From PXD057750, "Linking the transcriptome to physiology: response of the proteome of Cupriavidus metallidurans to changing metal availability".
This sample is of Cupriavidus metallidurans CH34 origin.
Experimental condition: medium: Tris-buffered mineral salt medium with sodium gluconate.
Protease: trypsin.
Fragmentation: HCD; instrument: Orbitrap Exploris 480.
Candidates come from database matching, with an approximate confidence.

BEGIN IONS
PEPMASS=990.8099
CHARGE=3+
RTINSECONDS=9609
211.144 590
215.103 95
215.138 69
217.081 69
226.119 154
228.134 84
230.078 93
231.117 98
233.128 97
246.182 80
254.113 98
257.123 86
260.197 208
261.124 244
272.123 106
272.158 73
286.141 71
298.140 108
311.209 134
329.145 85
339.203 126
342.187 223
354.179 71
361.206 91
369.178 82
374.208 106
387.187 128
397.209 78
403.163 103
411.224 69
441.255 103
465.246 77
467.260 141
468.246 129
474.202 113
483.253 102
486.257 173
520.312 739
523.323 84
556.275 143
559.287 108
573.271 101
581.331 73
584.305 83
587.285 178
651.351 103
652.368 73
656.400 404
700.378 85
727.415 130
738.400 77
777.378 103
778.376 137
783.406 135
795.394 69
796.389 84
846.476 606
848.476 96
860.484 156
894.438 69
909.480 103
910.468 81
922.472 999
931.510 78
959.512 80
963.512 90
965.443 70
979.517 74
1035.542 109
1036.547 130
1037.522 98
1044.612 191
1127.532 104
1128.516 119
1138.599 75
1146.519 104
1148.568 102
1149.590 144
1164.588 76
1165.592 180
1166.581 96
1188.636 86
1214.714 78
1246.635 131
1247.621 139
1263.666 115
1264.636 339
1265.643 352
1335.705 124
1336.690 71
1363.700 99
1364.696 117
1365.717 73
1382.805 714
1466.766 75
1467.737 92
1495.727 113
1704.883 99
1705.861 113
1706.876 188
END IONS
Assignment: GSGPALTDMTGGTMQVMFDNLPSSMALIK
Estimated probability: 90%
PTMs: none; Chemical formula: C126H208N32O42S4; Precursor mass error: +2.4 ppm; Share of listed intensity explained: 12%; Cleavages seen: 9 of 28; Protein: Extra-cytoplasmic Solute Receptor protein (bug, Q1LIK9); Location: 195-223; Species: Cupriavidus metallidurans; Measured neutral mass: 2969.408 Da; Order not fixed by the main ion series: G1-L6, D8-T13, M14-Q15, D19-L21, P22-L27, I28-K29
Explained peaks: 846.476: y8; 260.197: y2; 783.406: y14^2; 1335.705: y12; 1128.516: b13-H2O; 1146.519: b13; 1127.532: y21-H2O^2; 483.253: b6; 1188.636: y11; 584.305: b7; 465.246: b6-H2O; 1466.766: y13